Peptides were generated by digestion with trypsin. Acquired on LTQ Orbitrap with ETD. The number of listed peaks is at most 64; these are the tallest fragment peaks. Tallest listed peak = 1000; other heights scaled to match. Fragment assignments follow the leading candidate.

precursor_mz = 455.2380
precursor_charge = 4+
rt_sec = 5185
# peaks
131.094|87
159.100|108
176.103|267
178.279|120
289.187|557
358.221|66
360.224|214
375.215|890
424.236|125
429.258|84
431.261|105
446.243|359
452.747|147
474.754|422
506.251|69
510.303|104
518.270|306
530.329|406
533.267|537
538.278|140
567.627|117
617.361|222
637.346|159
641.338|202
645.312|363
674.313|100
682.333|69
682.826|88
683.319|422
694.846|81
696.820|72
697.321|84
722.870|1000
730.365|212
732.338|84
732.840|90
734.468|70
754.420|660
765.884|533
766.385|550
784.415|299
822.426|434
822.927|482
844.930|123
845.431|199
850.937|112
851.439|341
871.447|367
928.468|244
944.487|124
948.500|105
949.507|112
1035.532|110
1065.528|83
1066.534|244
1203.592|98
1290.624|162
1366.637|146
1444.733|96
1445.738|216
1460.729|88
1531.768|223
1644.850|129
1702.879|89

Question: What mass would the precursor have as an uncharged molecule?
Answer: The neutral mass is 1816.923 Da, from (m/z − 1.00728) × 4.

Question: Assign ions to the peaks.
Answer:
mz,ion
944.487,y_8
131.094,z_1
375.215,z_3
538.278,z_4
637.346,z_5
784.415,z_6
871.447,z_7
928.468,z_8
1065.528,z_9
533.267,z_9++
645.312,z_11++
694.846,z_12++
730.365,z_13++
765.884,z_14++
822.426,z_15++
850.937,z_16++
567.627,z_16+++
176.103,c_2
289.187,c_3
360.224,c_4
431.261,c_5
530.329,c_6
617.361,c_7
754.420,c_8
446.243,c_9++
948.500,c_10
474.754,c_10++
1035.532,c_11
518.270,c_11++
641.338,c_13++
1444.733,c_14
722.870,c_14++
844.930,c_16++
1066.534,z_9+H
1203.592,z_10+H
1290.624,z_11+H
1460.729,z_13+H
1531.768,z_14+H
1644.850,z_15+H
766.385,z_14++ M+1
822.927,z_15++ M+1
845.431,c_16++ M+1
949.507,c_10 M+1

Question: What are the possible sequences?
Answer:
1) TGLAAVSHHGSFVYFPK | secure, 99%

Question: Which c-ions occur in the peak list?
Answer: c2, c3, c4, c5, c6, c7, c8, c9, c10, c11, c13, c14 and c16.